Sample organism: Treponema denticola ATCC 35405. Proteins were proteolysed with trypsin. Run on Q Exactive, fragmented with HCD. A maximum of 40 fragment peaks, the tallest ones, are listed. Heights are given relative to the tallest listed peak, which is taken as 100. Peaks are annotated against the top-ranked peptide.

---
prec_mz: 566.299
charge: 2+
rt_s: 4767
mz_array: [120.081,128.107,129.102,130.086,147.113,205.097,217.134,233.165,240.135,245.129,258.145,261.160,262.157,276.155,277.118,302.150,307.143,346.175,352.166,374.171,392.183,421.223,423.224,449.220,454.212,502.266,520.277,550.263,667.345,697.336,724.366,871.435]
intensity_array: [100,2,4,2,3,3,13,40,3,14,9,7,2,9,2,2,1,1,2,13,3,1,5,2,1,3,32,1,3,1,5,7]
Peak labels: immonium F = 120.081, a2 = 233.165, y4 = 520.277, int. FP = 245.129, int. FP-CO = 217.134, int. PFE = 374.171, y2-H2O = 258.145, y2 = 276.155, b2 = 261.160, y7 = 871.435, y3 = 423.224, y6 = 724.366, y1-H2O = 129.102, y1 = 147.113, int. FG = 205.097, y5 = 667.345, y4-H2O = 502.266, int. FGF = 352.166, int. GFP = 302.150, y1-NH3 = 130.086, int. FGFP = 449.220, int. FE = 277.118
Assignment: FLFGFPFEK (firm)
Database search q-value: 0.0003; Neutral mass: 1130.583 Da; Order taken from the database: F1-L2